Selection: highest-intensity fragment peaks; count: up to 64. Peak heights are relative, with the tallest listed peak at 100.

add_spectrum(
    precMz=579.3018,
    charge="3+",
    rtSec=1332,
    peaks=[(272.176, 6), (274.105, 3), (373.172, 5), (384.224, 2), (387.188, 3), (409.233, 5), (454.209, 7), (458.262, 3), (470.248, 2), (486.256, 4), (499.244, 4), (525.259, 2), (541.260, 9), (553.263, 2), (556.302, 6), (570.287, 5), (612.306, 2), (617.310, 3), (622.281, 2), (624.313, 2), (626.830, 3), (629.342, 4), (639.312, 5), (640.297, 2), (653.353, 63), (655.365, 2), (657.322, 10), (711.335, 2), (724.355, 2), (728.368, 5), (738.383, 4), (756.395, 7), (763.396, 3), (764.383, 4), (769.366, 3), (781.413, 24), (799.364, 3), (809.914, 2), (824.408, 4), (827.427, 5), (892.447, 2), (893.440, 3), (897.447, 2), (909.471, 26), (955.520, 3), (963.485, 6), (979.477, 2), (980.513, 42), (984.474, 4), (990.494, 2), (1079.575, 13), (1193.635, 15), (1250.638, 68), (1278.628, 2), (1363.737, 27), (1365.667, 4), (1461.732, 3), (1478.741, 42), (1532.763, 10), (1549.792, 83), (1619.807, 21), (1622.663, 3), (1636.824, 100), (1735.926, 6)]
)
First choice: VSADLGNVAQQPFHPR
Probability: 0.99
Chemical formula: C76H118N24O23
Explained intensity: 87%
Bond coverage: 14 of 15
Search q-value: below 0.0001
Measured neutral mass: 1734.884 Da
Order taken from the database: P15-R16
Peak assignments: y2+ = 272.176 | int. SAD = 274.105 | b4+ = 373.172 | int. LGNV = 384.224 | int. SADL = 387.188 | y3+ = 409.233 | a5+ = 458.262 | b5+ = 486.256 | b6-H2O+ = 525.259 | y4+ = 556.302 | y11-NH3++ = 617.310 | b7-H2O+ = 639.312 | b7-NH3+ = 640.297 | y5+ = 653.353 | b7+ = 657.322 | b14-NH3++ = 724.355 | b8-H2O+ = 738.383 | b8+ = 756.395 | y6-NH3+ = 764.383 | y6+ = 781.413 | y15-H2O++ = 809.914 | b9+ = 827.427 | y7-NH3+ = 892.447 | y7+ = 909.471 | y8-NH3+ = 963.485 | y8+ = 980.513 | y9+ = 1079.575 | y10+ = 1193.635 | y11+ = 1250.638 | y12+ = 1363.737 | y13-NH3+ = 1461.732 | y13+ = 1478.741 | y14-NH3+ = 1532.763 | y14+ = 1549.792 | y15-NH3+ = 1619.807 | y15+ = 1636.824

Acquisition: Sample species: Phytophthora nicotianae. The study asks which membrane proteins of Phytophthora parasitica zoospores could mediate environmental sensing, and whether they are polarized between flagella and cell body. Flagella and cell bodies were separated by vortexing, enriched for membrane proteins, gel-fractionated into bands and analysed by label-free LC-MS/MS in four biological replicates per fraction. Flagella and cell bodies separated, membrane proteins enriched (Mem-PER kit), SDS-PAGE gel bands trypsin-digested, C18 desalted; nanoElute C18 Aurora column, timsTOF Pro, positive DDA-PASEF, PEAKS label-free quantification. Experimental condition: material: zoospore flagella membrane fraction; time: zoospore stage; medium: V8 liquid medium, then 2% water agar for 7 days, zoospores released in water; extract: membrane-enriched (Mem-PER), SDS-PAGE gel band in-gel tryptic digest. Enzyme: trypsin. The instrument used was timsTOF Pro.